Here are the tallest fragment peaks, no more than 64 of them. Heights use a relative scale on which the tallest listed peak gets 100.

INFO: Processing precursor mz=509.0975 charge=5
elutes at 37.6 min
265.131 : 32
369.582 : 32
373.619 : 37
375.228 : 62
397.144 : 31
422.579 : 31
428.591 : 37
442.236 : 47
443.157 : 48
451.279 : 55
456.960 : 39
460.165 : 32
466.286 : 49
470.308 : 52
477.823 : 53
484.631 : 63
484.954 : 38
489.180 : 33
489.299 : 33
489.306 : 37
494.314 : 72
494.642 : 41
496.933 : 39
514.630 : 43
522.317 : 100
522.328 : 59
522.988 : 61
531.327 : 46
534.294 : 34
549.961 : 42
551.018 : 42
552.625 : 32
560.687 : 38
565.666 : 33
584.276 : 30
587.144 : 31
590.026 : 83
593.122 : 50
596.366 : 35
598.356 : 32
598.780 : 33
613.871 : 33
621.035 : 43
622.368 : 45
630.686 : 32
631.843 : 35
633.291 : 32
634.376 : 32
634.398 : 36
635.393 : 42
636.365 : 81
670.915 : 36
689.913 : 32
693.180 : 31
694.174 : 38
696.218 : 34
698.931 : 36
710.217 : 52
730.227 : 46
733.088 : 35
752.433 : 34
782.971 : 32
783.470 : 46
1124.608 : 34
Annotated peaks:
ion	m/z
y3	375.23
b11 3+	428.59
b12 3+	466.29
b14 3+	522.32
b16 3+	598.36
b10 2+	613.87
b17 3+	636.37
b12-H2O 2+	689.91
b12 2+	698.93
b14 2+	782.97
b14 2+ M+1	783.47
Plausible peptides:
1. ETRKRKGLKEGIPALDNFLDKL (confidence 90%)
Mods: none
Precursor mass error: +2.9 ppm
Matched intensity: 20%
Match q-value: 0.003
Source protein: Elongation factor 2 (Eef2, P58252)
Observed mass: 2540.451 Da

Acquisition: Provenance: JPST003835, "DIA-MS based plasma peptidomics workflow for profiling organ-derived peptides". Organism of origin: Mus musculus. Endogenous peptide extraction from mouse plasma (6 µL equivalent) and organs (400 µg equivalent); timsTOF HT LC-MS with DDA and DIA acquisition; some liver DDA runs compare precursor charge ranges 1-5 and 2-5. Sample conditions: material: liver; extract: endogenous peptide extract. No digest: the peptides were measured without adding a protease. The experiment used timsTOF HT as its mass spectrometer.